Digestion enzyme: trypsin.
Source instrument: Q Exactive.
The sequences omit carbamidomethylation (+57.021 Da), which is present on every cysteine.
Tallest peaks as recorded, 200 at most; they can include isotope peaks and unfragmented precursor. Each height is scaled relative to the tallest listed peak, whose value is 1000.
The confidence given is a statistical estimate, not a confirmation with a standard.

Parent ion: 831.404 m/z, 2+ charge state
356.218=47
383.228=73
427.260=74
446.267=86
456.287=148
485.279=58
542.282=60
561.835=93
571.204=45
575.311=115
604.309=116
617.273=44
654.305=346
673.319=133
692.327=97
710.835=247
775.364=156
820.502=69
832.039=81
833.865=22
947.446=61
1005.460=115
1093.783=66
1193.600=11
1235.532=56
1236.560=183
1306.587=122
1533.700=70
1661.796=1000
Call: LELAGSSGGAEDEGKGGK, fairly confident
PTMs: none
Theoretical neutral mass: 1660.7904 Da
Matched intensity: 47%
Cleavages seen: 5 of 17
Protein: PAS domain-containing protein (CHLRE_08g362100v5, A0A2K3DGM5)
Location: 1904-1921
Protein's organism: Chlamydomonas reinhardtii
Precursor neutral mass: 1660.793 Da
Stretches of unproven order: L1-L3, G5-G8, G9-D12, G14-K18
Annotation:
| m/z | ion |
|---|---|
| 446.267 | y5 |
| 575.311 | y6 |
| 947.446 | y10 |
| 1235.532 | y14 |
| 1306.587 | y15 |
| 356.218 | b3 |
| 427.260 | b4 |
| 673.319 | y7-NH3 |
| 692.327 | b15-H2O^2+ |
| 1661.796 | precursor |